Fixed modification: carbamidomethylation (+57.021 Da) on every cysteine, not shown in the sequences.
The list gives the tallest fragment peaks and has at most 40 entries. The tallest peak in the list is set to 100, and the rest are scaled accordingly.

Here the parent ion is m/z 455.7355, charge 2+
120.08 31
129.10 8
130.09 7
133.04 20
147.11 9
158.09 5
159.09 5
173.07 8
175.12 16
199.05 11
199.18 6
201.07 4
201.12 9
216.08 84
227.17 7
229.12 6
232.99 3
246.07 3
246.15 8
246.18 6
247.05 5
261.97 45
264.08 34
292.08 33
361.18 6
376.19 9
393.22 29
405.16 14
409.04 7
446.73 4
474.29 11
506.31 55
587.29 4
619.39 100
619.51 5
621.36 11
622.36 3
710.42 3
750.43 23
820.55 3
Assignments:
ion	m/z
y1+ +R	175.12
y2+ +A	246.15
y3+ +F	393.22
y4+ +L	506.31
y5+ +L	619.39
y6+ +M	750.43
b2+ +CM	292.08
b3+ +L	405.16
y1-NH3+	158.09
a1+	133.04
a2+	264.08
prec-H2O++	446.73
int(LL-CO)	199.18
int(LL)	227.17
immonium F	120.08
Best candidate: CMLLFAR, 99%
Elemental formula: C40H67N11O9S2
Mass error: -0.0 ppm
Bonds covered: 6 of 6
Protein: Exportin-7 (xpo-7, Q18476)
Protein's organism: Caenorhabditis elegans
Order taken from the database: none

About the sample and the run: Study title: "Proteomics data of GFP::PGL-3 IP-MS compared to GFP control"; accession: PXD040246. The biological source of the sample is Caenorhabditis elegans. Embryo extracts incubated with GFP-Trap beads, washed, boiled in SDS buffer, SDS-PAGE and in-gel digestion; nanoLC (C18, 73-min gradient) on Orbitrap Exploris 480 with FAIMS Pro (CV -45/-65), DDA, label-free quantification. Sample conditions: material: embryos; treatment: heat stress (26 °C); extract: GFP-Trap immunoprecipitation. Protease used: trypsin. Mass spectrometer Orbitrap Exploris 480, fragmentation HCD.